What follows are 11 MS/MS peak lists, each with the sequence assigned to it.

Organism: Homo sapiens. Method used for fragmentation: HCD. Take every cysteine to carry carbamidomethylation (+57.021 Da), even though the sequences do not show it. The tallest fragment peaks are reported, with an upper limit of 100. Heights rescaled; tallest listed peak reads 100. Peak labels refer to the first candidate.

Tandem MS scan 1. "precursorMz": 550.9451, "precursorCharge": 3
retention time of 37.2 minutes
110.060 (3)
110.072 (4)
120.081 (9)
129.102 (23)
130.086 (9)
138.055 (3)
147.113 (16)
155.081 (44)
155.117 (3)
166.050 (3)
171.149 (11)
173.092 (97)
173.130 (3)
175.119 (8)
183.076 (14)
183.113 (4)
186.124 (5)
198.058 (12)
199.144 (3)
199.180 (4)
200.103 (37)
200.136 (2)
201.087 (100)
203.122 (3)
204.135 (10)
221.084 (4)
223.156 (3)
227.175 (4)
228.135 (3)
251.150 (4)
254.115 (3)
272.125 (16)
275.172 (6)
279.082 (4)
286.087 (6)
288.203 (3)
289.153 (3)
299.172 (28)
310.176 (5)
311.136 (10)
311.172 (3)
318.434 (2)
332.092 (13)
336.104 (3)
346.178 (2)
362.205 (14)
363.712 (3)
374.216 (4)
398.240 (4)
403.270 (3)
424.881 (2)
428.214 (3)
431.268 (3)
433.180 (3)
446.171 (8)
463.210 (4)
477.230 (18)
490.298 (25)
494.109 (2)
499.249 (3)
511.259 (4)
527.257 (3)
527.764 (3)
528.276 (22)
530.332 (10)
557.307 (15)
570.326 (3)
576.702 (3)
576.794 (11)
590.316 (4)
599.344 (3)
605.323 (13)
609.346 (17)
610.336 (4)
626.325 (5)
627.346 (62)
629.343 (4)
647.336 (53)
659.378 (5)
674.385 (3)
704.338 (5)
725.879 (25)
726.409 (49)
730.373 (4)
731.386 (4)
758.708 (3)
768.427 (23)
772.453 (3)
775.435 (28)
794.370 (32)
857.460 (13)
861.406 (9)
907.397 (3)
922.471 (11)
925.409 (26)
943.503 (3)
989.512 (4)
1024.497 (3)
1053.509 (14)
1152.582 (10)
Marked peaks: 147.113 y1, 204.135 y2, 275.172 y3, 362.205 y4, 477.230 y5, 590.316 y6, 647.336 y7, 794.370 y8, 925.409 y9, 463.210 y9^2, 1024.497 y10, 200.136 b2, 528.276 b5, 627.346 b6, 726.409 b7, 363.712 b7^2, 857.460 b8, 129.102 y1-H2O, 130.086 y1-NH3, 186.124 y2-H2O, 173.092 y4-NH3^2, 730.373 y8-CH4SO, 907.397 y9-H2O, 183.113 b2-NH3, 311.172 b3-H2O, 511.259 b5-NH3, 609.346 b6-H2O, 171.149 internal VV-CO, 183.076 internal AE-H2O, 199.144 internal VV, 200.103 internal AQ, 201.087 internal AE, 228.135 internal QV, 254.115 internal AEA-H2O, 272.125 internal AEA, 279.082 internal MM[Oxidation], 299.172 internal AQV, 336.104 internal MM[Oxidation]G, 398.240 internal AQVV, 428.214 internal EAQV
Peptide candidates:
1. KAEAQVVMM[Oxidation]GLDSAGK (0.99)
PTMs: oxidation on M9
Organism: Homo sapiens
Neutral mass: 1649.813 Da
Order not shown by the fragments: K1-A2, E3-Q5

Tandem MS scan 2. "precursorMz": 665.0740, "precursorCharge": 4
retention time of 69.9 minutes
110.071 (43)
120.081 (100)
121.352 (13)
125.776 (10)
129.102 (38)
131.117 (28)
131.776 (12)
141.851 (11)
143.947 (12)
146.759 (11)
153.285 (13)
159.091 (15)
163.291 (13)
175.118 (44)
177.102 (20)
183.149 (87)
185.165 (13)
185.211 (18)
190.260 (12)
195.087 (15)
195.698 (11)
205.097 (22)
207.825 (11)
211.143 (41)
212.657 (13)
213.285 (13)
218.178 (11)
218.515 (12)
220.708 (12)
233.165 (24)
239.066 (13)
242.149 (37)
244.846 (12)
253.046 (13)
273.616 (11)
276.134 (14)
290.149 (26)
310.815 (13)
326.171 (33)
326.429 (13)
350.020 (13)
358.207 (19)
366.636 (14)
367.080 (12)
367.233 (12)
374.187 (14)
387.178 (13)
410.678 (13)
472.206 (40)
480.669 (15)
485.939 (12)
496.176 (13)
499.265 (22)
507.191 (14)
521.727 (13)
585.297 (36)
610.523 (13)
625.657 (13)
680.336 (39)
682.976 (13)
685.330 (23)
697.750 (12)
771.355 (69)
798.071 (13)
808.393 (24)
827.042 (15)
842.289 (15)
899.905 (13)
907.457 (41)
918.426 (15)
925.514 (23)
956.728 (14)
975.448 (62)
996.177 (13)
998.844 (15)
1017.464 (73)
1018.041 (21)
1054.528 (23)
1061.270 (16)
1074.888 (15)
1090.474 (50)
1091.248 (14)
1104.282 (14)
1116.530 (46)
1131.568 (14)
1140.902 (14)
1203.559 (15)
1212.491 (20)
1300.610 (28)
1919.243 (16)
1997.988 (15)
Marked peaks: 175.118 y1, 472.206 y3, 585.297 y4, 771.355 y6, 918.426 y7, 975.448 y8, 1090.474 y9, 1203.559 y10, 1300.610 y11, 499.265 b4, 685.330 b6, 1017.464 b10, 1116.530 b11, 233.165 a2, 326.171 internal PLD, 110.071 imm(H), 120.081 imm(F)
Peptide candidates:
1. FLTHGESSTGVLQPLDGFGELCHR (0.99)
PTMs: only the fixed ones
Organism: Homo sapiens
Neutral mass: 2656.267 Da
Order not shown by the fragments: F1-H4, G5-E6, S7-G10, L12-Q13, G19-E20, C22-H23

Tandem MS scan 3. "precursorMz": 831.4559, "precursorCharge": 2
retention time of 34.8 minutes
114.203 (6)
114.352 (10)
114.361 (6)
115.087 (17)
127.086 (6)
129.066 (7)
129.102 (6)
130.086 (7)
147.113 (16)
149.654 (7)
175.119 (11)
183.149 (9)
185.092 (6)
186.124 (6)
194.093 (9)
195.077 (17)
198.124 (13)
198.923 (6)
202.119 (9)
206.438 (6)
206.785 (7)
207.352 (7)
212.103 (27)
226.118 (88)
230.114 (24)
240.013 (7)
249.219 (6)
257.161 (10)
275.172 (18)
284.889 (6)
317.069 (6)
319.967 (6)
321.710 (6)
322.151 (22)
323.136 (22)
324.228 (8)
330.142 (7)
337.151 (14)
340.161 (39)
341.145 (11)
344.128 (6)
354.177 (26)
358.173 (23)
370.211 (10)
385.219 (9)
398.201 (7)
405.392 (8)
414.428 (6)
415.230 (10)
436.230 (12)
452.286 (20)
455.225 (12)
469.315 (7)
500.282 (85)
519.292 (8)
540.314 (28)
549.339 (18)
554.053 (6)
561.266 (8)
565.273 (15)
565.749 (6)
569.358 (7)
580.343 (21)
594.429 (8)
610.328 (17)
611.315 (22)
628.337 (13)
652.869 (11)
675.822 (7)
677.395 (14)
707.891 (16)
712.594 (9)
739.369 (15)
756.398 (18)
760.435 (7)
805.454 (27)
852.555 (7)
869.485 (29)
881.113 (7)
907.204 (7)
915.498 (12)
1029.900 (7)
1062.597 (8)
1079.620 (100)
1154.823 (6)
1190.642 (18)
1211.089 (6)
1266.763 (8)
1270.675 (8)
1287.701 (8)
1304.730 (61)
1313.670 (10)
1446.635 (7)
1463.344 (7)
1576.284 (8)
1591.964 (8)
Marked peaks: 147.113 y1, 275.172 y2, 500.282 y4, 628.337 y5, 756.398 y6, 869.485 y7, 1079.620 y9, 540.314 y9^2, 1304.730 y11, 652.869 y11^2, 230.114 b2, 358.173 b3, 455.225 b4, 129.102 y1-H2O, 130.086 y1-NH3, 257.161 y2-H2O, 385.219 y3-H2O, 611.315 y5-NH3, 739.369 y6-NH3, 1062.597 y9-NH3, 1190.642 y10-NH3, 1287.701 y11-NH3, 212.103 b2-H2O, 340.161 b3-H2O, 341.145 b3-NH3, 565.273 b5-H2O, 202.119 a2, 198.124 internal QP-CO, 226.118 internal QP, 324.228 internal PLL, 354.177 internal QPQ, 370.211 internal LQQ, 452.286 internal QPLL, 549.339 internal PQPLL, 580.343 internal PLLQQ, 677.395 internal PQPLLQ
Peptide candidates:
1. QTQPQPLLQQPQQK (0.99)
PTMs: none
Organism: Homo sapiens
Neutral mass: 1660.897 Da
Order not shown by the fragments: Q1-T2, P6-L7, P11-Q12

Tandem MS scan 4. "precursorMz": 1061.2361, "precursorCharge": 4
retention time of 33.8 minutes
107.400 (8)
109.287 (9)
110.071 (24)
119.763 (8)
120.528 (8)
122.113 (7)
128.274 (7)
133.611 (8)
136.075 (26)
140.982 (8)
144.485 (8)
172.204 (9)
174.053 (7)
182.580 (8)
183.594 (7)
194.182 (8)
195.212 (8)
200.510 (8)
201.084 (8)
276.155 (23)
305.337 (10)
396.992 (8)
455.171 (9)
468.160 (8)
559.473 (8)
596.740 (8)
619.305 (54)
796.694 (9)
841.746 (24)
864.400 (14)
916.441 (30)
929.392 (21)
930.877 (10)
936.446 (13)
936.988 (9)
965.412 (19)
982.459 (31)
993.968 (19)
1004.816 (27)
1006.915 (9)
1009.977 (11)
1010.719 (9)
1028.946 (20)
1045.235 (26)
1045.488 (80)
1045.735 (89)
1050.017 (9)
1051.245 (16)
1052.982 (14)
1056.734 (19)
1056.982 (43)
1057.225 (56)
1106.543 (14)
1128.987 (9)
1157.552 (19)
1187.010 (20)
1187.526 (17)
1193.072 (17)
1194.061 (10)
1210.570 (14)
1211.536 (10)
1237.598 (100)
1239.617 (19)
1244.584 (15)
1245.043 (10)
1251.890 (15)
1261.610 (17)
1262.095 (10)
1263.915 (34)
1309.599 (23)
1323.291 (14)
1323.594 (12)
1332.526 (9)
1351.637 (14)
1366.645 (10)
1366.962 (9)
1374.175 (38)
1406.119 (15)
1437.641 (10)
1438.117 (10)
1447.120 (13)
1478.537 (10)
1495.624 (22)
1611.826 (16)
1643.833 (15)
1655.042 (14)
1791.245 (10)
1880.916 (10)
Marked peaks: 276.155 y2, 864.400 y7, 1237.598 y10, 619.305 y10^2, 1050.017 y19^2, 1157.552 y21^2, 1193.072 y22^2, 1261.610 y23^2, 1374.175 y25^2, 916.441 y25^3, 1210.570 y33^3, 1351.637 y37^3, 455.171 b3, 1332.526 b12, 1495.624 b13, 929.392 b16^2, 1028.946 b18^2, 1128.987 b20^2, 1438.117 b27-NH3^2, 1045.235 p-CH4SO^4, 1056.734 p-H2O^4, 1056.982 p-NH3^4, 110.071 imm(H), 136.075 imm(Y), 1045.488 p-CH4SO^4 13C, 1045.735 p-CH4SO^4 13C2, 1057.225 p-NH3^4 13C
Peptide candidates:
1. [Acetyl]-M[Oxidation]QHGTSLDSTDTYPQHAQSLDGTTSSSIPLYRSSEEEK (0.90)
PTMs: acetylation on the N-terminus and oxidation on M1
Organism: Homo sapiens
Neutral mass: 4240.915 Da
Order not shown by the fragments: Q2-H3, G4-T5, S6-T12, P14-Q15, D21-I28, P29-Y31, R32-E36, E37-K38

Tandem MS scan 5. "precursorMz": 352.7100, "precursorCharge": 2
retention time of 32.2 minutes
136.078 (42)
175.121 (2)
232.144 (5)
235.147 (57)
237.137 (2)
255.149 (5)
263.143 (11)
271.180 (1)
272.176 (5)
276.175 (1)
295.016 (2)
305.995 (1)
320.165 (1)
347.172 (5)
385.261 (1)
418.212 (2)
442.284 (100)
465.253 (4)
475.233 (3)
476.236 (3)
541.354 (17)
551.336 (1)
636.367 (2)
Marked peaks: 175.121 y1, 272.176 y2, 385.261 y3, 442.284 y4, 541.354 y5, 271.180 y5^2, 263.143 b2, 320.165 b3, 255.149 y2-NH3, 235.147 a2, 136.078 imm(Y)
Peptide candidates:
1. YVGLPR (0.95)
PTMs: none
Neutral mass: 703.405 Da
Order not shown by the fragments: none

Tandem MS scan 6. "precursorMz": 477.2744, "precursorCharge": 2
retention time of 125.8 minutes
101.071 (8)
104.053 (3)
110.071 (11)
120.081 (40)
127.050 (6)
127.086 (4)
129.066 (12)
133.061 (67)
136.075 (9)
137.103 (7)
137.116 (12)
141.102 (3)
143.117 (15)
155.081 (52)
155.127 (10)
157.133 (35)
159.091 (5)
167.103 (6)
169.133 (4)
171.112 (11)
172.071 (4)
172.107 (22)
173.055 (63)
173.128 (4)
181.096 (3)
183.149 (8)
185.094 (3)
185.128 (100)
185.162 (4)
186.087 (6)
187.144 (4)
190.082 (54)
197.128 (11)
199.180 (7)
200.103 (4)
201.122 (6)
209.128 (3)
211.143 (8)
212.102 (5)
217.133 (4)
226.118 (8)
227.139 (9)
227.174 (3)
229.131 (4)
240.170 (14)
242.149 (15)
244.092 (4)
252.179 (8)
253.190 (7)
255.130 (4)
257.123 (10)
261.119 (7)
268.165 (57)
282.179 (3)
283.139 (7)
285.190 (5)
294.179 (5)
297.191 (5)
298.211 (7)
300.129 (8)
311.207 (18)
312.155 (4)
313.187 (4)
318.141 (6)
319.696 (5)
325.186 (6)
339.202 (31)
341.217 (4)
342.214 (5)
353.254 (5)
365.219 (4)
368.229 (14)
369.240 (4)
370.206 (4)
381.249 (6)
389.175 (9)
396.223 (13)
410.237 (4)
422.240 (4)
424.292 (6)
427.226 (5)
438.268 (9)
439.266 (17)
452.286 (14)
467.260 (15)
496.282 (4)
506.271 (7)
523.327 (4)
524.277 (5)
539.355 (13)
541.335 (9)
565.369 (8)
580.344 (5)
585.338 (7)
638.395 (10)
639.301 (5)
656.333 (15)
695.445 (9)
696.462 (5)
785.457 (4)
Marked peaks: 133.061 y1, 190.082 y2, 261.119 y3, 318.141 y4, 389.175 y5, 656.333 y8, 185.128 b2, 298.211 b3, 452.286 b5, 565.369 b6, 172.071 y2-H2O, 173.055 y2-NH3, 244.092 y3-NH3, 300.129 y4-H2O, 639.301 y8-NH3, 157.133 a2, 424.292 a5, 186.087 internal GAG, 200.103 internal AGA, 242.149 internal GLA, 257.123 internal AGAG, 268.165 internal IPG, 282.179 internal AIP, 313.187 internal LAGA, 339.202 internal AIPG, 381.249 internal IPGL, 396.223 internal PGLAG, 467.260 internal PGLAGA
Peptide candidates:
1. IAIPGLAGAGN (0.99)
PTMs: none
Organism: Homo sapiens
Neutral mass: 952.534 Da
Order not shown by the fragments: I1-A2, P4-G5

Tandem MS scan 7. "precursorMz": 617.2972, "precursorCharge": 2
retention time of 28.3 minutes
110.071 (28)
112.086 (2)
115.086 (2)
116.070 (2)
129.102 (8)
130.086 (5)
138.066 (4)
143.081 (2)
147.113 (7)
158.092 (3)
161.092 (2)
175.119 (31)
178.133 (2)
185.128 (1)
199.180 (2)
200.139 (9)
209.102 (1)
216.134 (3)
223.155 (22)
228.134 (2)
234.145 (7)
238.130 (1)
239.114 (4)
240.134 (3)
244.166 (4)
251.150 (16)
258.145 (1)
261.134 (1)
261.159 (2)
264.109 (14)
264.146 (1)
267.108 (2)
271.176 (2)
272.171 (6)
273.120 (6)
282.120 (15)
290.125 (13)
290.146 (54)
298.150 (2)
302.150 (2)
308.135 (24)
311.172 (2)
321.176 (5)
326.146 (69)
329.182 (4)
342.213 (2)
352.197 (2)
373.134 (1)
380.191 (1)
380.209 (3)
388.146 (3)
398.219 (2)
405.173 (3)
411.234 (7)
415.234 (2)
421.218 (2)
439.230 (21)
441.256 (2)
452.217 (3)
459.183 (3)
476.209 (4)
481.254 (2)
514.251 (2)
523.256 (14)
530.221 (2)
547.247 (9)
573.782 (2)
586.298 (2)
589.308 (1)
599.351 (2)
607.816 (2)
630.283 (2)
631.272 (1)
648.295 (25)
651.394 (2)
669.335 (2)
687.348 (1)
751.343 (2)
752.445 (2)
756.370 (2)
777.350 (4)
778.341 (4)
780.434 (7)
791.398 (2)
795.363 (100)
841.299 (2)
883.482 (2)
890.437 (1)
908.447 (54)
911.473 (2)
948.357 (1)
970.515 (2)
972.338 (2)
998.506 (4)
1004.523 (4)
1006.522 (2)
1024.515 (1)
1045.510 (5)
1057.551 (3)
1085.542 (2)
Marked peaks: 175.119 y1, 290.146 y2, 405.173 y3, 476.209 y4, 547.247 y5, 648.295 y6, 795.363 y7, 908.447 y8, 1045.510 y9, 523.256 y9^2, 573.782 y10^2, 326.146 b3, 439.230 b4, 586.298 b5, 687.348 b6, 158.092 y1-NH3, 273.120 y2-NH3, 388.146 y3-NH3, 459.183 y4-NH3, 530.221 y5-NH3, 630.283 y6-H2O, 631.272 y6-NH3, 777.350 y7-H2O, 778.341 y7-NH3, 890.437 y8-H2O, 514.251 y9-H2O^2, 308.135 b3-H2O, 421.218 b4-H2O, 669.335 b6-H2O, 161.092 a2, 298.150 a3, 411.234 a4, 115.086 internal AA-CO, 143.081 internal AA, 223.155 internal HI-CO, 239.114 internal TH, 251.150 internal HI, 261.159 internal IF, 352.197 internal THI, 373.134 internal AADD, 398.219 internal HIF, 110.071 imm(H), 112.086 imm(R-NH3)
Peptide candidates:
1. STHIFTAADDR (0.99)
PTMs: none
Organism: Homo sapiens
Neutral mass: 1232.580 Da
Order not shown by the fragments: none

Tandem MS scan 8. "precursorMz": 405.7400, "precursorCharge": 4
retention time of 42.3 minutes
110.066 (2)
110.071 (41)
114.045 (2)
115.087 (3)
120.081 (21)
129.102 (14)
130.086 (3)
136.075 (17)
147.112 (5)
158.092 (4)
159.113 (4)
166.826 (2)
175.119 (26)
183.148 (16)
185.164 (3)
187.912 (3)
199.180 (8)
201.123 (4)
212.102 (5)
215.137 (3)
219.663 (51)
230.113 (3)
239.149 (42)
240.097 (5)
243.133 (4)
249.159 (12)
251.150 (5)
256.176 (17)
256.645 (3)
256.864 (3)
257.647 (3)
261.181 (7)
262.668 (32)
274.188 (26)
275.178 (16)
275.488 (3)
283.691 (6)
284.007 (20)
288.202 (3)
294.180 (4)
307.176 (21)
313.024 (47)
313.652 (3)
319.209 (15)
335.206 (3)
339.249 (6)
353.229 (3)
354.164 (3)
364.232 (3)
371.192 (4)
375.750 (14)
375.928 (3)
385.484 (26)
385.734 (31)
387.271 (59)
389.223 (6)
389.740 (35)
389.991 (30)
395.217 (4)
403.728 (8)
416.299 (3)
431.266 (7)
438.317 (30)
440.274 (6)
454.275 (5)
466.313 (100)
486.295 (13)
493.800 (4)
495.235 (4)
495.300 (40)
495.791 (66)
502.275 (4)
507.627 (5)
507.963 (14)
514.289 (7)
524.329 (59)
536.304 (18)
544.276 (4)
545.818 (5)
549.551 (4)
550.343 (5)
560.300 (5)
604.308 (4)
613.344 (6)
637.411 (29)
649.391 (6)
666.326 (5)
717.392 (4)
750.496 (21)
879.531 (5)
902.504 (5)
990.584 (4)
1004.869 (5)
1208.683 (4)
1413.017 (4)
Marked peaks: 175.119 y1, 274.188 y2, 387.271 y3, 524.329 y4, 262.668 y4^2, 637.411 y5, 319.209 y5^2, 750.496 y6, 375.750 y6^2, 879.531 y7, 440.274 y7^2, 507.627 y12^3, 256.176 b2, 353.229 b3, 466.313 b4, 613.344 b5, 307.176 b5^2, 158.092 y1-NH3, 431.266 y7-H2O^2, 990.584 y8-NH3, 495.300 y8-H2O^2, 495.791 y8-NH3^2, 239.149 b2-NH3, 120.081 b2-NH3^2, 438.317 a4, 389.740 p-CH4SO^4, 215.137 internal EL-CO, 243.133 internal EL, 251.150 internal LH, 364.232 internal LLH, 371.192 internal QEL, 110.071 imm(H), 389.991 p-CH4SO^4 13C
Peptide candidates:
1. VRPIM[Oxidation]QELLHIVR (0.99)
PTMs: oxidation on M5
Organism: Homo sapiens
Neutral mass: 1618.931 Da
Order not shown by the fragments: none

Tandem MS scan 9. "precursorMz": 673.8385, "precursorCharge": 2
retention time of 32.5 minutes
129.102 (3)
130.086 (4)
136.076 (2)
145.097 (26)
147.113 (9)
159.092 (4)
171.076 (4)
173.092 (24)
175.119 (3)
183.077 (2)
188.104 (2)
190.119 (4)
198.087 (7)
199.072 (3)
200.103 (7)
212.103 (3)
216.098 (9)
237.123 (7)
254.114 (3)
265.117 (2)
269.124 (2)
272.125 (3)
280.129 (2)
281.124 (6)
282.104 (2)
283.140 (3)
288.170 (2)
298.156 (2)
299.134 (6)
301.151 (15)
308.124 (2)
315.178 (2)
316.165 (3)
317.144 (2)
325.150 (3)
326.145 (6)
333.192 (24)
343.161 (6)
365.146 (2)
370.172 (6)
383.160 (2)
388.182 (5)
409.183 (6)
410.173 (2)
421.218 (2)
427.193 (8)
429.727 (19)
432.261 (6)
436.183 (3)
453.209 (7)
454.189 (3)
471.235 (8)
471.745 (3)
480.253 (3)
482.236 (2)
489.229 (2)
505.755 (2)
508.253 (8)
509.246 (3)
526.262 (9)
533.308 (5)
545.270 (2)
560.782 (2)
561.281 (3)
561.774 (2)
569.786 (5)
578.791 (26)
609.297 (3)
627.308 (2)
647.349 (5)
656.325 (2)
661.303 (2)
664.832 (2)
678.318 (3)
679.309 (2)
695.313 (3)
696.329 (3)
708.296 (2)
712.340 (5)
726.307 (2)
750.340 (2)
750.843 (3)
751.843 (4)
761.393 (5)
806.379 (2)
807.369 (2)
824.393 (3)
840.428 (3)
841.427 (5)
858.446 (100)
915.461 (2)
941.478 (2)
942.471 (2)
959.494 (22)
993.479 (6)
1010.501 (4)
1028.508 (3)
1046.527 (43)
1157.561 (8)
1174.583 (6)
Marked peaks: 147.113 y1, 333.192 y2, 432.261 y3, 533.308 y4, 647.349 y5, 761.393 y6, 858.446 y7, 429.727 y7^2, 959.494 y8, 480.253 y8^2, 1046.527 y9, 1174.583 y10, 173.092 b2, 301.151 b3, 388.182 b4, 489.229 b5, 129.102 y1-H2O, 130.086 y1-NH3, 316.165 y2-NH3, 840.428 y7-H2O, 841.427 y7-NH3, 421.218 y7-NH3^2, 941.478 y8-H2O, 942.471 y8-NH3, 1028.508 y9-H2O, 1157.561 y10-NH3, 578.791 y10-H2O^2, 283.140 b3-H2O, 370.172 b4-H2O, 145.097 a2, 664.832 p-H2O^2, 188.104 internal QS-CO, 198.087 internal QS-H2O, 200.103 internal AQ, 212.103 internal PN, 216.098 internal QS, 299.134 internal QST-H2O, 317.144 internal QST, 326.145 internal PNN, 427.193 internal TPNN, 526.262 internal PNNTV, 712.340 internal PNNTVW, 159.092 imm(W)
Peptide candidates:
1. TAQSTPNNTVWK (0.99)
PTMs: none
Organism: Homo sapiens
Neutral mass: 1345.662 Da
Order not shown by the fragments: T1-A2

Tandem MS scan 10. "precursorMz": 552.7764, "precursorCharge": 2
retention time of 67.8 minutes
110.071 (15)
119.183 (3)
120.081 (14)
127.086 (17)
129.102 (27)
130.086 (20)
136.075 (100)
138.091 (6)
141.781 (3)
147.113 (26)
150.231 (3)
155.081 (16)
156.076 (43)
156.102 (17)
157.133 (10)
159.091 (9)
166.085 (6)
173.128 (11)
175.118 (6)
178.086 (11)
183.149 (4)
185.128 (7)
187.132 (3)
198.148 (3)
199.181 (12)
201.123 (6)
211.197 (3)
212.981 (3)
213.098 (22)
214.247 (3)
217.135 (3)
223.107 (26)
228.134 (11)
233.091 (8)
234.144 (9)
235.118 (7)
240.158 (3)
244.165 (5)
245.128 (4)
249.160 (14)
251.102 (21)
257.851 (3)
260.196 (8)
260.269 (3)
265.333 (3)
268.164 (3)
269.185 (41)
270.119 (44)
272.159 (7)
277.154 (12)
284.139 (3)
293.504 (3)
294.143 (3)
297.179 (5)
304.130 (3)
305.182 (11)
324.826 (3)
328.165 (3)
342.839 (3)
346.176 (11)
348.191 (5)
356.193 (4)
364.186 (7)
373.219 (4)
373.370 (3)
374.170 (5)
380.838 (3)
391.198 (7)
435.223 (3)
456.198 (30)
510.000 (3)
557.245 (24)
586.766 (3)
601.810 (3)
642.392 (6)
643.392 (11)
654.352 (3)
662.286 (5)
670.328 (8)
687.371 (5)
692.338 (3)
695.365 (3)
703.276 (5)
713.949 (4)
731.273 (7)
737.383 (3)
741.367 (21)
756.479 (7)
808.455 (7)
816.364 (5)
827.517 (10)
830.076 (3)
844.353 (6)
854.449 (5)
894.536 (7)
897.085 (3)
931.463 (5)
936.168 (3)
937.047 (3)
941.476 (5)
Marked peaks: 156.076 y1, 213.098 y2, 270.119 y3, 456.198 y4, 557.245 y5, 670.328 y6, 741.367 y7, 854.449 y8, 941.476 y9, 251.102 b2, 364.186 b3, 435.223 b4, 233.091 b2-H2O, 346.176 b3-H2O, 931.463 b9-H2O, 223.107 a2, 157.133 internal IA-CO, 173.128 internal SI-CO, 185.128 internal IA, 201.123 internal SI, 272.159 internal SIA, 110.071 imm(H), 136.075 imm(Y), 159.091 imm(W)
Peptide candidates:
1. YSIAITWGGH (0.99)
PTMs: none
Organism: Homo sapiens
Neutral mass: 1103.538 Da
Order not shown by the fragments: none

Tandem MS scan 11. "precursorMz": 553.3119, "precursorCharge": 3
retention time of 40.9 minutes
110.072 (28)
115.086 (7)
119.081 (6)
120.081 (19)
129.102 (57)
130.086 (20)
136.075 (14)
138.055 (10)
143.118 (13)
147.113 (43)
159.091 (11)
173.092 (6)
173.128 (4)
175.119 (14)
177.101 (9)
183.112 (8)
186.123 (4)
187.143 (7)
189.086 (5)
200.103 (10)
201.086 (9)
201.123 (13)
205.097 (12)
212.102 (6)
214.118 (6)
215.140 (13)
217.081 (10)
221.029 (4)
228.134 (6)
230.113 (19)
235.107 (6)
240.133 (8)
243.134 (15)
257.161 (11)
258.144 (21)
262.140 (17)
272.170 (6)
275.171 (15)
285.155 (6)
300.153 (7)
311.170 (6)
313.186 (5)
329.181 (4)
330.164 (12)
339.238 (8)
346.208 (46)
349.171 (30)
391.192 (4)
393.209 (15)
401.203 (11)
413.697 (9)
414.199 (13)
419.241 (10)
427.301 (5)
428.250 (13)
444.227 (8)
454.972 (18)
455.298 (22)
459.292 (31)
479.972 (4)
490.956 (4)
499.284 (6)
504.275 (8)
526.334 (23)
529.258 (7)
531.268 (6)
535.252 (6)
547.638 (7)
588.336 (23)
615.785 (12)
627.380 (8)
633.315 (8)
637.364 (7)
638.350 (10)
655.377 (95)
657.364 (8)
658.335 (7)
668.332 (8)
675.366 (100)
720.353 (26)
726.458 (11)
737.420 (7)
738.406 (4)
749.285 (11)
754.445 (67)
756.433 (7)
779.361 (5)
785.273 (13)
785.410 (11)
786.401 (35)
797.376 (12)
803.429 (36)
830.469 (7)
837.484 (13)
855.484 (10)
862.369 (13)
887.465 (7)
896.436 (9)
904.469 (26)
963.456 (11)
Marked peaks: 147.113 y1, 275.171 y2, 346.208 y3, 459.292 y4, 588.336 y5, 675.366 y6, 803.429 y7, 904.469 y8, 455.298 b4, 526.334 b5, 655.377 b6, 754.445 b7, 428.250 b8^2, 129.102 y1-H2O, 130.086 y1-NH3, 257.161 y2-H2O, 258.144 y2-NH3, 329.181 y3-NH3, 658.335 y6-NH3, 785.410 y7-H2O, 786.401 y7-NH3, 393.209 y7-H2O^2, 444.227 y8-NH3^2, 637.364 b6-H2O, 638.350 b6-NH3, 737.420 b7-NH3, 837.484 b8-H2O, 419.241 b8-H2O^2, 427.301 a4, 627.380 a6, 547.638 p-NH3^3, 173.092 internal AE-CO, 173.128 internal VT-CO, 183.112 internal VT-H2O, 186.123 internal NV-CO, 189.086 internal SE-CO, 200.103 internal AQ, 201.086 internal AE, 201.123 internal VT, 212.102 internal TQ-H2O, 214.118 internal NV, 215.140 internal EI-CO, 217.081 internal SE, 228.134 internal LN, 230.113 internal TQ, 243.134 internal EI, 285.155 internal NVA, 300.153 internal VAE, 313.186 internal IAQ, 330.164 internal EVT, 401.203 internal AEVT, 414.199 internal NVAE
Peptide candidates:
1. KLNVAEVTQSEIAQK (0.99)
PTMs: none
Organism: Homo sapiens
Neutral mass: 1656.914 Da
Order not shown by the fragments: K1-V4